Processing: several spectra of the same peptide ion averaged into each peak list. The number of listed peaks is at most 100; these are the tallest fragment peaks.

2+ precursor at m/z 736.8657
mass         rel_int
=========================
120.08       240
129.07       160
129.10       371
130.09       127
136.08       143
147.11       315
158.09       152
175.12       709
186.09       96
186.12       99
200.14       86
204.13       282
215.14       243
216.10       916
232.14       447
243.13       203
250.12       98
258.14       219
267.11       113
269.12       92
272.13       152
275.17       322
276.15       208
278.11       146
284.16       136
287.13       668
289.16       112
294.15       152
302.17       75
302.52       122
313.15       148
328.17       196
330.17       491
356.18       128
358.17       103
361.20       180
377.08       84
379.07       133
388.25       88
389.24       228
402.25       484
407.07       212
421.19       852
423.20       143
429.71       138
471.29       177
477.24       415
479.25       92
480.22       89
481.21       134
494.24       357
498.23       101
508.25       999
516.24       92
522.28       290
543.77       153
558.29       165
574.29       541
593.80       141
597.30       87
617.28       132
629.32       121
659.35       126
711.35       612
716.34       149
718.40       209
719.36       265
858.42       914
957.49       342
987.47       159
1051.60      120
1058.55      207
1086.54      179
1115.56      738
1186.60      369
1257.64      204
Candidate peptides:
* TNAAGTVFHGDINR [99%]
Modifications: none
Elemental formula: C62H97N21O21
Calculated monoisotopic mass: 1471.7168 Da
Bond coverage: 11 of 13
Protein match: PTS system N-acetylglucosamine-specific EIICBA component (nagE, P09323)
Position in protein: 205-218
Species: Escherichia coli
Residues the ladder does not order: T1-N2, G10-D11
Fragment assignments: 216.10 = b2+, 858.42 = y7+, 1115.56 = y10+, 175.12 = y1+, 287.13 = b3+, 711.35 = y6+, 574.29 = y5+, 330.17 = a4+, 402.25 = y3+, 1186.60 = y11+, 957.49 = y8+, 120.08 = imm(F), 258.14 = internal-GTV, 1058.55 = y9+, 1257.64 = y12+, 558.29 = y10++, 129.07 = internal-AG, 272.13 = y2-NH3+, 158.09 = y1-NH3+, 423.20 = internal-HGDI, 593.80 = y11++, 429.71 = y7++, 629.32 = y12++, 289.16 = y2+, 358.17 = b4+, 498.23 = b6-H2O+, 186.09 = internal-NA, 479.25 = y8++, 516.24 = b6+, 269.12 = b3-H2O+, 597.30 = b7-H2O+

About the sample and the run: The sample was taken from Escherichia coli. The fragments were produced by HCD.